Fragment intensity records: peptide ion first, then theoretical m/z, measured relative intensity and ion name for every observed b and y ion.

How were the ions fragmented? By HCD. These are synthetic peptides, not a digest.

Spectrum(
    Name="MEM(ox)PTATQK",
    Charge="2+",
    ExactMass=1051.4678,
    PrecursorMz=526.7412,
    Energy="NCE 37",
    data=[(147.113,0.11,"y1"),(261.090,0.50,"b2"),(275.171,0.11,"y2"),(323.182,0.11,"y6^2+"),(376.219,0.22,"y3"),(396.700,0.04,"y7^2+"),(408.126,0.10,"b3"),(447.256,0.15,"y4"),(548.304,0.13,"y5"),(645.357,1.00,"y6"),(792.392,0.12,"y7"),(921.435,0.04,"y8")]
)

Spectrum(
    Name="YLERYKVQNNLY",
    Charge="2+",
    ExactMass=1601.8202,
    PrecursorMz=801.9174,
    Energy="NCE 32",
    data=[(182.081,0.17,"y1"),(277.155,0.31,"b2"),(295.165,0.17,"y2"),(406.197,0.07,"b3"),(476.766,0.06,"b7^2+"),(540.795,0.19,"b8^2+"),(562.298,0.50,"b4"),(597.817,0.55,"b9^2+"),(651.310,0.06,"y5"),(654.838,0.93,"b10^2+"),(663.844,0.05,"y10^2+"),(711.380,0.61,"b11^2+"),(720.386,0.09,"y11^2+"),(725.362,0.43,"b5"),(853.457,1.00,"b6"),(952.525,0.84,"b7"),(1080.584,0.69,"b8"),(1194.627,0.37,"b9"),(1197.637,0.07,"y9"),(1308.670,0.19,"b10"),(1326.680,0.14,"y10")]
)

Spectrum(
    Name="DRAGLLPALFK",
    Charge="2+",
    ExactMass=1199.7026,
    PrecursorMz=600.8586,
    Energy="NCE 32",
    data=[(147.113,0.63,"y1"),(272.135,0.07,"b2"),(294.181,0.91,"y2"),(313.685,0.03,"b6^2+"),(343.172,0.02,"b3"),(362.211,0.30,"b7^2+"),(397.730,0.22,"b8^2+"),(407.265,0.16,"y3"),(454.272,0.07,"b9^2+"),(478.302,0.04,"y4"),(513.278,0.08,"b5"),(543.345,0.63,"y10^2+"),(575.355,0.25,"y5"),(626.362,0.56,"b6"),(688.439,0.04,"y6"),(794.452,0.95,"b8"),(858.545,0.03,"y8"),(907.536,1.00,"b9"),(929.582,0.07,"y9"),(1054.604,0.37,"b10")]
)

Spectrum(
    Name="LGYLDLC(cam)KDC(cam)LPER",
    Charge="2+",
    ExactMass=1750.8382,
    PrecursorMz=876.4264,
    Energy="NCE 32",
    data=[(171.113,0.06,"b2"),(175.119,0.24,"y1"),(304.162,0.04,"y2"),(334.176,0.67,"b3"),(401.214,0.69,"y3"),(447.260,0.06,"b4"),(459.229,0.03,"y7^2+"),(514.298,0.13,"y4"),(539.244,0.15,"y8^2+"),(562.287,0.36,"b5"),(595.786,0.20,"y9^2+"),(653.300,0.34,"y10^2+"),(674.329,0.69,"y5"),(709.842,0.51,"y11^2+"),(789.356,0.66,"y6"),(789.371,0.66,"b13^2+"),(791.374,0.36,"y12^2+"),(819.884,0.50,"y13^2+"),(835.402,0.04,"b7"),(917.451,0.58,"y7"),(963.497,0.03,"b8"),(1077.482,1.00,"y8"),(1190.566,0.59,"y9"),(1238.554,0.05,"b10"),(1305.593,0.80,"y10"),(1351.638,0.10,"b11"),(1418.677,0.18,"y11"),(1577.734,0.01,"b13"),(1638.761,0.02,"y13")]
)

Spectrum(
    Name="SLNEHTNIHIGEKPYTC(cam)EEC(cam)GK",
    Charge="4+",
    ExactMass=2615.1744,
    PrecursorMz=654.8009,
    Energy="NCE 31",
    data=[(147.113,0.27,"y1"),(201.123,0.45,"b2"),(204.134,0.16,"y2"),(315.166,0.14,"b3"),(364.165,0.25,"y3"),(493.208,0.13,"y4"),(523.754,0.54,"b9^2+"),(569.920,0.15,"y14^3+"),(572.226,0.21,"y9^2+"),(636.273,0.38,"y10^2+"),(673.328,0.17,"b12^2+"),(679.312,0.31,"y17^3+"),(724.998,0.50,"y18^3+"),(729.305,0.54,"y12^2+"),(768.012,0.30,"y19^3+"),(782.281,0.20,"y6"),(785.847,0.64,"y13^2+"),(806.027,1.00,"y20^3+"),(854.377,0.23,"y14^2+"),(883.328,0.25,"y7"),(909.442,0.45,"b8"),(1143.445,0.42,"y9")]
)